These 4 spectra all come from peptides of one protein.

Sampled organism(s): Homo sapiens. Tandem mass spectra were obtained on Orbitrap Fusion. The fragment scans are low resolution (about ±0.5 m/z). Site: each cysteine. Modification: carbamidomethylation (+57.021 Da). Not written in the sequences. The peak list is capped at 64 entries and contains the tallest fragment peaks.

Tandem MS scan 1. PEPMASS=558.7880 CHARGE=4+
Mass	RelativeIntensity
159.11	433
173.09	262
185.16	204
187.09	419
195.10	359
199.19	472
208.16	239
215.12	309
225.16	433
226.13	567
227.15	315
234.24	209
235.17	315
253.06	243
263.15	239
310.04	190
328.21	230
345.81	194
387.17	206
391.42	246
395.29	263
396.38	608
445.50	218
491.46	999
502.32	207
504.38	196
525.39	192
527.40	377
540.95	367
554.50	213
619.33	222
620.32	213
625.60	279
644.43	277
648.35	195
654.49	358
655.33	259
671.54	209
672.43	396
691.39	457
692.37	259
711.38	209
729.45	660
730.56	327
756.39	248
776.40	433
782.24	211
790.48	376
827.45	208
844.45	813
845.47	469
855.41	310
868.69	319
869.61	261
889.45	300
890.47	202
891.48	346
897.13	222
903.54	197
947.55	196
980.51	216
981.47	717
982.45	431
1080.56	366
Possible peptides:
1. TGISHGHTVYVVHDGFEGLAK(+8.01)	99%
Fragment annotation: y2 = 226.13, y4 = 396.38, y5 = 525.39, y5^2 = 263.15, y6 = 672.43, y7 = 729.45, y8 = 844.45, y9 = 981.47, y9^2 = 491.46, y10 = 1080.56, y10^2 = 540.95, y18^3 = 654.49, b2 = 159.11, b7^2 = 345.81, b10^2 = 527.40, b18^2 = 947.55, y2-H2O = 208.16, y8-NH3 = 827.45, y7-H2O or y20^3 = 711.38, parent-H2O^4 = 554.50, y7+i = 730.56, y8+i = 845.47, y9+i = 982.45

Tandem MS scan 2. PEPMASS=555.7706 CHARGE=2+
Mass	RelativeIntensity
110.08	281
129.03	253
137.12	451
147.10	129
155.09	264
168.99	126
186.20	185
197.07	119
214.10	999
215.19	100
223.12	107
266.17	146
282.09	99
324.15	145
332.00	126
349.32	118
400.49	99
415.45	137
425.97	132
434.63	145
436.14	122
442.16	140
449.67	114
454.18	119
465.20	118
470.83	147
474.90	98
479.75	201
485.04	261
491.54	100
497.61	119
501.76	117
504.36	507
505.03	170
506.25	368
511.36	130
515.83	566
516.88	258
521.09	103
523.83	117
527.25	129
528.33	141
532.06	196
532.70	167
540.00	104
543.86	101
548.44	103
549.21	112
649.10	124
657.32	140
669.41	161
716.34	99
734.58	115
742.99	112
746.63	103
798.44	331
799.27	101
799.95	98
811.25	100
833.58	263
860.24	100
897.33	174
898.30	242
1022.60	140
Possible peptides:
1. VNVEHM(+15.99)TEK(+8.01)	99%
Fragment annotation: y1 = 155.09, y4 = 532.06, y5 = 669.41, y6 = 798.44, y7 = 897.33, y8^2 = 506.25, b2 = 214.10, b4 = 442.16, y1-H2O = 137.12, y2-H2O = 266.17, b2-NH3 = 197.07, a2 = 186.20, Imm-H = 110.08, y6+i = 799.27

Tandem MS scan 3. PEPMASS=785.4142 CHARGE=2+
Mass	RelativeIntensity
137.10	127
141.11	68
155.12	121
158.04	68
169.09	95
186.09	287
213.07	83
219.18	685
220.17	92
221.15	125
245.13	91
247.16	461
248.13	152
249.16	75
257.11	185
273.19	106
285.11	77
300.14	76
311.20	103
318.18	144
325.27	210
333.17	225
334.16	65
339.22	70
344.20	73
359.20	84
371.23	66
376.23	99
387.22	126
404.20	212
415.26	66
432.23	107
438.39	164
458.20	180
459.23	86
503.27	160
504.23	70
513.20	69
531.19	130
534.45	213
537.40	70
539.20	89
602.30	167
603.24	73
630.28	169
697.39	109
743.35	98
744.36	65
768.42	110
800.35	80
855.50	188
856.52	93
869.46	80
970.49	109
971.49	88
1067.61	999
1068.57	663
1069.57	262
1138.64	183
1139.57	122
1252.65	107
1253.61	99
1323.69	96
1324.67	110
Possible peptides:
1. VFANAPDSACVIGLK(+8.01)	99%
Fragment annotation: y1 = 155.12, y3 = 325.27, y4 = 438.39, y5 = 537.40, y7 = 768.42, y8 = 855.50, y9 = 970.49, y10 = 1067.61, y10^2 = 534.45, y11 = 1138.64, y12 = 1252.65, y13 = 1323.69, b2 = 247.16, b3 = 318.18, b4 = 432.23, b5 = 503.27, y1-H2O = 137.10, b3-H2O = 300.14, b4-NH3 = 415.26, a2 = 219.18, a4 = 404.20, y6 or b7-H2O = 697.39, b5+i = 504.23, y8+i = 856.52, y10+i = 1068.57, y11+i = 1139.57, y12+i = 1253.61

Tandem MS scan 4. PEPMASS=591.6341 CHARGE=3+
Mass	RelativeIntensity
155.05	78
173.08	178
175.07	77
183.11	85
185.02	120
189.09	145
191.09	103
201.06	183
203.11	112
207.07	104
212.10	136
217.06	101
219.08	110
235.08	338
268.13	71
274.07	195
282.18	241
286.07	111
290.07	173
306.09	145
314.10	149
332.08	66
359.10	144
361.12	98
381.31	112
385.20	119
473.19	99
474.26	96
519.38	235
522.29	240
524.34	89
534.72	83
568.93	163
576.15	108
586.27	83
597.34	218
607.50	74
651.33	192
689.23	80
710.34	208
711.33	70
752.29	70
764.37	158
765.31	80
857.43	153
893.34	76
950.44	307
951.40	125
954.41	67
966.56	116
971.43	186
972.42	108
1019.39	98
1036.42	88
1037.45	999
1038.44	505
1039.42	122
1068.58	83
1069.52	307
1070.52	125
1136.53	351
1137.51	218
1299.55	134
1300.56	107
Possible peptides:
1. ISMAAYVSGELEHVTR(+10.01)	99%
Fragment annotation: y1 = 185.02, y2 = 286.07, y3 = 385.20, y4 = 522.29, y5 = 651.33, y6 = 764.37, y7 = 893.34, y8 = 950.44, y9 = 1037.45, y9^2 = 519.38, y10 = 1136.53, y10^2 = 568.93, y11 = 1299.55, b2 = 201.06, b3 = 332.08, y2-H2O = 268.13, b2-H2O = 183.11, b3-H2O = 314.10, a2 = 173.08, y6+i = 765.31, y8+i = 951.40, y9+i = 1038.44, y10+i = 1137.51, y11+i = 1300.56

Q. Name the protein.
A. ATP-dependent 6-phosphofructokinase, liver type (PFKL, P17858).

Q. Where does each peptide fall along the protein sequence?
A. TGISHGHTVYVVHDGFEGLAK (424-444), VNVEHMTEK (606-614), VFANAPDSACVIGLK (699-713), ISMAAYVSGELEHVTR (756-771).

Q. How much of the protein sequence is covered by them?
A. 61 of 780 residues; coverage 8%.